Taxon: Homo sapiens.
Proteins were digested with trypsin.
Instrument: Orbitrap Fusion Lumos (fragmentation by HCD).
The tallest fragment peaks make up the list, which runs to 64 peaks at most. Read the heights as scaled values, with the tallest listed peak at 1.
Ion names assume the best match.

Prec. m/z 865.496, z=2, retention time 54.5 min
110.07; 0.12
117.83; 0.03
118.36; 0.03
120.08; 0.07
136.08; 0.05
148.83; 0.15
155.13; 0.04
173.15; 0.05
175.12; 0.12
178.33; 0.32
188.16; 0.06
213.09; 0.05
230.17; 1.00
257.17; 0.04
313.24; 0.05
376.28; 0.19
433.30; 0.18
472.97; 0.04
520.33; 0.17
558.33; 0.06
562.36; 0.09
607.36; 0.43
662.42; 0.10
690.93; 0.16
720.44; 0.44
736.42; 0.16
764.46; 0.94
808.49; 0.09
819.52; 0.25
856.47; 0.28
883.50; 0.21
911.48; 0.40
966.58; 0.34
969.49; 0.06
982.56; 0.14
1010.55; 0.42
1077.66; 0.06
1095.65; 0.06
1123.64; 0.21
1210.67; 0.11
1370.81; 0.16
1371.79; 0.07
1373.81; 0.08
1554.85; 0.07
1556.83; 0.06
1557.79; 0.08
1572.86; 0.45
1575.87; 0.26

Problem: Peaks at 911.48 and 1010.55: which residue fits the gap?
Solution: That is a gap of 99.07, so it matches valine (V) (residue mass 99.07).

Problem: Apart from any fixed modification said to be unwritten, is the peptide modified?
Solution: Yes, namely a TMT 6/10/11-plex tag on K5 and a TMT 6/10/11-plex tag on K12.

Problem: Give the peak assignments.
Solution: 376.28 y1+ +K(tmt), 433.30 y2+ +G, 520.33 y3+ +S, 607.36 y4+ +S, 720.44 y5+ +L, 819.52 y6+ +V, 966.58 y7+ +F, 662.42 y8++ +K(tmt), 690.93 y9++ +G, 911.48 b6+, 1010.55 b7+ +V, 1123.64 b8+ +L, 1210.67 b9+ +S, 982.56 a7+, 562.36 FGK(tmt) internal, 120.08 immonium F, 230.17 whole tag

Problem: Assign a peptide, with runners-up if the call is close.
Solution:
1. SDFGK(tmt)FVLSSGK(tmt)	almost certain, 99%

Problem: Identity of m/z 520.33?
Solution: The signal at m/z 520.33 corresponds to y3+, namely the last 3 residues (SGK), charge 1+.

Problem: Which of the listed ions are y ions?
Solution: y1, y2, y3, y4, y5, y6, y7, y8 and y9.

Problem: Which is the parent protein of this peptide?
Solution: Calreticulin (CALR, P27797), residues 44 to 55.

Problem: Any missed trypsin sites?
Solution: 1 (after K5).